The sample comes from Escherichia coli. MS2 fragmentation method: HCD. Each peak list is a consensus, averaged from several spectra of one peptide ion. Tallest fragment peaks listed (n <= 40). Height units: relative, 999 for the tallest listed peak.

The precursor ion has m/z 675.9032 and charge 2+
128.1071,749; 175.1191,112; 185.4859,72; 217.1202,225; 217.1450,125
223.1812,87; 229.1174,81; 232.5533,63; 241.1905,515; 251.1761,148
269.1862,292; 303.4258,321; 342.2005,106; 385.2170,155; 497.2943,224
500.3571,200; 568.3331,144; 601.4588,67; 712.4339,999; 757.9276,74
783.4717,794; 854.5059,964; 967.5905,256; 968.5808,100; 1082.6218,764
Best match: [Acetyl]-LLDLAAPDIIVR
Probability correct: 99%
Chemical formula: C62H107N15O18 | Calculated monoisotopic mass: 1349.7919 Da | Explained intensity: 84% | Bond coverage: 7 of 11 | Protein: DNA-directed RNA polymerase subunit beta' (rpoC, P0A8T7) | Residues the ladder does not order: L1-L2, P7-D8, I9-V11
Fragment matches: 712.4339 [y6]; 854.5059 [y8]; 783.4717 [y7]; 1082.6218 [y10]; 128.1071 [a1]; 241.1905 [a2]; 269.1862 [b2]; 967.5905 [y9]; 497.2943 [b4]; 500.3571 [y4]; 251.1761 [b2-H2O]; 568.3331 [b5]; 175.1191 [y1]; 342.2005 [internal-LDL]; 968.5808 [y9 13C]; 229.1174 [internal-LD]